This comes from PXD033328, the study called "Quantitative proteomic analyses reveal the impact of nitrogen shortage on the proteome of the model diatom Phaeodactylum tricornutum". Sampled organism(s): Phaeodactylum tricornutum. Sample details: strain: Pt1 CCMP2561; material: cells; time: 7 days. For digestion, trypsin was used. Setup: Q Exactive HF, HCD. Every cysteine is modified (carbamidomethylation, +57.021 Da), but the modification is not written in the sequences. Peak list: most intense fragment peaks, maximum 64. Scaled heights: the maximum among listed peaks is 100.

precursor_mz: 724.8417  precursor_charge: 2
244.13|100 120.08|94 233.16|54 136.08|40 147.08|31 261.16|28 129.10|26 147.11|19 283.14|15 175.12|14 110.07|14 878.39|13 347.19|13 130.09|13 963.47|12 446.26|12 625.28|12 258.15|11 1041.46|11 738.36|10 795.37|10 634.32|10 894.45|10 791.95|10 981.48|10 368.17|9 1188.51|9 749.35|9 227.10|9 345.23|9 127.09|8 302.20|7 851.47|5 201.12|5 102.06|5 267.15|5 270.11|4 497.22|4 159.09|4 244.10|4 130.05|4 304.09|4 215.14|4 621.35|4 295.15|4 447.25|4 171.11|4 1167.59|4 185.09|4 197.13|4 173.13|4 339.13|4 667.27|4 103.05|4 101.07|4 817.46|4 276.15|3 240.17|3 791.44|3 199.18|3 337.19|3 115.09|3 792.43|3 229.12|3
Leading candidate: IFFYEDGMVAEK (prob. 99%)
Mods: none; Theoretical neutral mass: 1447.6694 Da; Precursor mass error: -0.3 ppm; Protein match: NADH dehydrogenase [ubiquinone] iron-sulfur protein 4, mitochondrial (PHATRDRAFT_48767, B7G8A8); Protein's organism: Phaeodactylum tricornutum
Assigned peaks:
102.06 imm(E)
120.08 imm(F)
129.10 y1-H2O+
130.09 y1-NH3+
136.08 imm(Y)
147.11 y1+
171.11 VA internal
233.16 a2+
258.15 y2-H2O+
261.16 b2+
267.15 FF-CO internal
276.15 y2+
295.15 FF internal
304.09 DGM internal
347.19 y3+
446.26 y4+
634.32 y6+
749.35 y7+
878.39 y8+
1041.46 y9+
1188.51 y10+